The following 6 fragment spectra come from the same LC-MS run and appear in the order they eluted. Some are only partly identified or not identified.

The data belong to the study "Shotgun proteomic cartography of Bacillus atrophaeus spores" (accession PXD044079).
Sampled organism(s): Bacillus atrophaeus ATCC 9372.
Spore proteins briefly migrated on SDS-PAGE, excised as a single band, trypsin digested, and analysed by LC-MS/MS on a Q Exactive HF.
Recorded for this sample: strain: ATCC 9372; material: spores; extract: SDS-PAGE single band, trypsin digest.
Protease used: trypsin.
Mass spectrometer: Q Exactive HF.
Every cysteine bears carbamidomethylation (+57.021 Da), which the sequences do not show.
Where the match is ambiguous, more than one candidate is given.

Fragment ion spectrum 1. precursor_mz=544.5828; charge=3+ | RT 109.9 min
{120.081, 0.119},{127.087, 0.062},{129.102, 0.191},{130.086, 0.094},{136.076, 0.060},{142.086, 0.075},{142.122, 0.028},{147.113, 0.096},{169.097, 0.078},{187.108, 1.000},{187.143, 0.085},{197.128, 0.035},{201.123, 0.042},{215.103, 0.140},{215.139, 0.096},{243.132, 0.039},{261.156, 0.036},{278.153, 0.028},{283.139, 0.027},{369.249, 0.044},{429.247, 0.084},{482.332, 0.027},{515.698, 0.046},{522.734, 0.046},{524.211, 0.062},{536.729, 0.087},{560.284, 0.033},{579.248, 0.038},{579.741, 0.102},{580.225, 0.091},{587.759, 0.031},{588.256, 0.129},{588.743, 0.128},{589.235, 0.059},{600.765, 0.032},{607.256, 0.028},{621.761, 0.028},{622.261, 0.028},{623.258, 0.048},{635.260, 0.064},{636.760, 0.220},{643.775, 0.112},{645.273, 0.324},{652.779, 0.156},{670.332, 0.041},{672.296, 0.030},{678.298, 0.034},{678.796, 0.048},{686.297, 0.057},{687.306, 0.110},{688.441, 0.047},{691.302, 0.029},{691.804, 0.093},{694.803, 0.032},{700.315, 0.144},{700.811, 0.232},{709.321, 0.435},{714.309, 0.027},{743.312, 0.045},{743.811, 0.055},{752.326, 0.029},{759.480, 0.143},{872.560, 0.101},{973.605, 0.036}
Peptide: DVIEYALTEMPANK plus a calcium ion in place of two protons (+37.947 Da), site not determined - very likely, 90%
Source protein: Spore peptidoglycan hydrolase (BATR1942_18690, A0ABN3ZFU9)
Measured neutral mass: 1630.727 Da
Fragment matches: 147.113 (y1), 261.156 (y2), 429.247 (y4), 560.284 (y5), 588.256 (y10^2+), 652.779 (y11^2+), 709.321 (y12^2+), 215.103 (b2), 129.102 (y1-18), 130.086 (y1-17), 579.248 (y10-18^2+), 579.741 (y10-17^2+), 643.775 (y11-18^2+), 700.315 (y12-18^2+), 700.811 (y12-17^2+), 187.108 (a2), 169.097 (int(PA)), 187.143 (int(LT-28)), 197.128 (int(LT-18)), 215.139 (int(LT)), 243.132 (int(IE)), 283.139 (int(PAN)), 136.076 (immonium Y)

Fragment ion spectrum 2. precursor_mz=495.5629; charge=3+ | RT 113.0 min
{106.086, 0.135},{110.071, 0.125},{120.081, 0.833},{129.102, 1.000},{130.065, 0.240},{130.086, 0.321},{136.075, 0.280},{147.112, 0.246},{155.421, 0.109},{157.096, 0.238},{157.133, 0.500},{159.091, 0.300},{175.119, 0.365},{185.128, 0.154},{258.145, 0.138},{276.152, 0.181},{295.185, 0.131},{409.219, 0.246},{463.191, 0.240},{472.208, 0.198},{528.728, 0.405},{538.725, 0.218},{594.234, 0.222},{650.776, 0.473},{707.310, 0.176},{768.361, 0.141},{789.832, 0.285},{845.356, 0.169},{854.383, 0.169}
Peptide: ALIFDSLYDAYR with a calcium ion in place of two protons (+37.947 Da) (unlocalised) - very likely, 90%
Source protein: Elongation factor 4 (lepA, A0ABM5LZF6)
Measured neutral mass: 1483.667 Da
Fragment matches: 175.119 (y1), 409.219 (y3), 463.191 (y7^2+), 594.234 (y9^2+), 650.776 (y10^2+), 707.310 (y11^2+), 185.128 (b2), 157.133 (a2), 120.081 (immonium F), 136.075 (immonium Y)

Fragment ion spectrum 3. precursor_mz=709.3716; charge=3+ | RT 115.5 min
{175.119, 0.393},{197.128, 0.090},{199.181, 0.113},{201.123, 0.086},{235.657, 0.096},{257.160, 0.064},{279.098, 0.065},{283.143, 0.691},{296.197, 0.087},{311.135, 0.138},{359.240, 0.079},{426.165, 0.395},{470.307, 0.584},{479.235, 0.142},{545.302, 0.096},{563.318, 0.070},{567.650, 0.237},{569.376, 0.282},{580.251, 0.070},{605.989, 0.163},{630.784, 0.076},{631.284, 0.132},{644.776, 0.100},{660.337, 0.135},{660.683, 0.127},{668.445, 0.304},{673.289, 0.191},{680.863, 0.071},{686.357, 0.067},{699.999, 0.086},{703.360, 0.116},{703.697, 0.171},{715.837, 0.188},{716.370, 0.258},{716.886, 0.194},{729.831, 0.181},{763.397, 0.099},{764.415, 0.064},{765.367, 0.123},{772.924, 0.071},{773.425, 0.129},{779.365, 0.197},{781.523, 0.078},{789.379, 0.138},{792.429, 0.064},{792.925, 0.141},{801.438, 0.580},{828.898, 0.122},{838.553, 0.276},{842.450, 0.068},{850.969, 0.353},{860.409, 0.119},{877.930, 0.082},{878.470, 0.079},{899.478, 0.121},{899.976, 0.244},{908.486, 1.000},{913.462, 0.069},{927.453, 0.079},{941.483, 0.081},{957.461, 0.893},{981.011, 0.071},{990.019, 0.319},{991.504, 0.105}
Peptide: FYDVGIAVAANEGLVVPVVR with a calcium ion in place of two protons (+37.947 Da) (unlocalised) - very likely, 90%
Source protein: Dihydrolipoyllysine-residue succinyltransferase component of 2-oxoglutarate dehydrogenase complex (BATR1942_08350, A0ABM5LXY8)
Measured neutral mass: 2125.093 Da
Fragment matches: 175.119 (y1), 470.307 (y4), 235.657 (y4^2+), 569.376 (y5), 668.445 (y6), 781.523 (y7), 838.553 (y8), 680.863 (y13^2+), 772.924 (y15^2+), 801.438 (y16^2+), 850.969 (y17^2+), 567.650 (y17^3+), 908.486 (y18^2+), 605.989 (y18^3+), 990.019 (y19^2+), 311.135 (b2), 426.165 (b3), 257.160 (y2-17), 764.415 (y15-17^2+), 792.429 (y16-18^2+), 792.925 (y16-17^2+), 842.450 (y17-17^2+), 899.478 (y18-18^2+), 899.976 (y18-17^2+), 981.011 (y19-18^2+), 283.143 (a2), 703.360 (parent-18^3+), 703.697 (parent-17^3+), 197.128 (int(VP)), 279.098 (int(YD)), 296.197 (int(VVP)), 773.425 (y15^2+ 13C)

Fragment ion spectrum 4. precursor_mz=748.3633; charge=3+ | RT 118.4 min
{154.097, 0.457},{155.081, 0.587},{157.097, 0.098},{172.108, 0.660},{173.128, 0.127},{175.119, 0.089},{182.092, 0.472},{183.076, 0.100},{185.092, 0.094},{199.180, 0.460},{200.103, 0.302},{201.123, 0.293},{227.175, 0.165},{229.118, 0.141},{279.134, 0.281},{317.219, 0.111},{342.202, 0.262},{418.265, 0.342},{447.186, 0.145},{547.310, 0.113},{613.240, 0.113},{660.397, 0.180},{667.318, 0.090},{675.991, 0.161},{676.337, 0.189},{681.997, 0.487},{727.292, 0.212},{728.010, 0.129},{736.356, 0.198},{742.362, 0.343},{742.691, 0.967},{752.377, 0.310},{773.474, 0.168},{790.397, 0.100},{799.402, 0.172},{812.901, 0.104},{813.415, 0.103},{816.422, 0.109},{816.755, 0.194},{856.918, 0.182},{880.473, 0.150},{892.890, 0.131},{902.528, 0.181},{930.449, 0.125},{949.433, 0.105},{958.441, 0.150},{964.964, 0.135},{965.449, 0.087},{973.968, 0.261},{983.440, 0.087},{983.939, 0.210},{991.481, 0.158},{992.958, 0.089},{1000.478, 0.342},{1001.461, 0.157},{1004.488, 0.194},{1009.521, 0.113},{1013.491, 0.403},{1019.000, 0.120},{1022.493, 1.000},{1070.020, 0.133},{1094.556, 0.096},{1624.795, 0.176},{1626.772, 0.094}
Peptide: QAPSFDQLSTEVEILETGIK plus a calcium ion in place of two protons (+37.947 Da), site not determined - very likely, 90%
Source protein: ATP synthase subunit beta (atpD, A0ABM5M1Y4)
Measured neutral mass: 2242.068 Da
Fragment matches: 317.219 (y3), 418.265 (y4), 547.310 (y5), 660.397 (y6), 773.474 (y7), 902.528 (y8), 856.918 (y15^2+), 930.449 (y16^2+), 973.968 (y17^2+), 1022.493 (y18^2+), 681.997 (y18^3+), 200.103 (b2), 201.123 (y4-17^2+), 964.964 (y17-18^2+), 965.449 (y17-17^2+), 1013.491 (y18-18^2+), 182.092 (b2-18), 183.076 (b2-17), 172.108 (a2), 742.362 (parent-18^3+), 742.691 (parent-17^3+), 157.097 (int(PS-28)), 185.092 (int(PS)), 199.180 (int(IL-28)), 227.175 (int(IL)), 229.118 (int(EV)), 342.202 (int(VEI))

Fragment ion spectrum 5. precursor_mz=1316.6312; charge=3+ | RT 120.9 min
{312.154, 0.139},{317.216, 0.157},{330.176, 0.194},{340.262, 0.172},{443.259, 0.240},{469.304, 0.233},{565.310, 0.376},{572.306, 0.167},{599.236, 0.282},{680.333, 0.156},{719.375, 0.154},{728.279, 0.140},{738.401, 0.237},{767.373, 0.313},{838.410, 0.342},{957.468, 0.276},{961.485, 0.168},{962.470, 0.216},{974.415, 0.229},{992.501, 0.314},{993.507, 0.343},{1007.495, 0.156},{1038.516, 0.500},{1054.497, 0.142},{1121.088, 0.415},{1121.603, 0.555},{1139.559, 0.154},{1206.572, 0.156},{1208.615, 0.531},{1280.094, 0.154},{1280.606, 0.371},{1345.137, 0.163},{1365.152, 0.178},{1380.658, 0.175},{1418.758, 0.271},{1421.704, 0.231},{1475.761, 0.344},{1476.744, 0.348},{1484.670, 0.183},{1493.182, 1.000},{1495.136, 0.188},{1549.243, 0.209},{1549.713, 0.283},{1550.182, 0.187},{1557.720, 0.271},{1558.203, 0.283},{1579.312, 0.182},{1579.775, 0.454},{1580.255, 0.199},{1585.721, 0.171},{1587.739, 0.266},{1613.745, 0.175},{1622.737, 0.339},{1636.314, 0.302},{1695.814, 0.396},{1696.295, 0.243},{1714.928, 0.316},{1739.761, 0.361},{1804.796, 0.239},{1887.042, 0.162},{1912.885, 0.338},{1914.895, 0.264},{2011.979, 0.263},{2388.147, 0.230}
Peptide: LLIESFEEPEAEGDFLDVGCGYGPIGLSLASDFKDR as its M+2 isotope - very likely, 90%
Source protein: Ribosomal RNA methyltransferase (BATR1942_19140, A0ABM5M3L5)
Measured neutral mass: 3946.872 Da (M+2 peak)
Fragment matches: 565.310 (y4), 680.333 (y5), 767.373 (y6), 838.410 (y7), 1038.516 (y9), 1208.615 (y11), 1418.758 (y13), 1475.761 (y14), 738.401 (y14^2+), 1912.885 (y18), 2011.979 (y19), 1280.094 (y24^2+), 1493.182 (y28^2+), 1557.720 (y29^2+), 340.262 (b3), 469.304 (b4), 961.485 (b8), 1484.670 (y28-17^2+), 1613.745 (y30-17^2+), 1280.606 (y24^2+ 13C)

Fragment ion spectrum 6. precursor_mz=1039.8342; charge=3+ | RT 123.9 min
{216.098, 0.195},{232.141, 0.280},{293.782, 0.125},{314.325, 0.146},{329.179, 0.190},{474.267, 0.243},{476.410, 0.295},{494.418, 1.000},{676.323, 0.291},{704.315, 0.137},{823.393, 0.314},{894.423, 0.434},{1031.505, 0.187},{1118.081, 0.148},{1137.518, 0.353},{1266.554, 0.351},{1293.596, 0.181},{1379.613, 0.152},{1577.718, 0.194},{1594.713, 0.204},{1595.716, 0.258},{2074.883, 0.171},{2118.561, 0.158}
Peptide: AISDSQNTTLMM[+15.9949]IVTNLENEAFSDELGR as its M+2 isotope - toss-up, 50%; alternatively AISDSQNTTLM[+15.9949]MIVTNLENEAFSDELGR as its M+2 isotope - long shot, 35%
The doubt is over which residue is modified.
Source protein: Spore peptidoglycan hydrolase (BATR1942_18690, A0ABN3ZFU9)
Measured neutral mass: 3116.481 Da (M+2 peak)
Fragment matches for the leading candidate: 232.141 (y2), 474.267 (y4), 676.323 (y6), 823.393 (y7), 894.423 (y8), 1137.518 (y10), 1266.554 (y11), 1594.713 (y14), 1031.505 (b10), 1577.718 (y14-17), 216.098 (int(SQ)), 329.179 (int(TNL)), 1595.716 (y14 13C)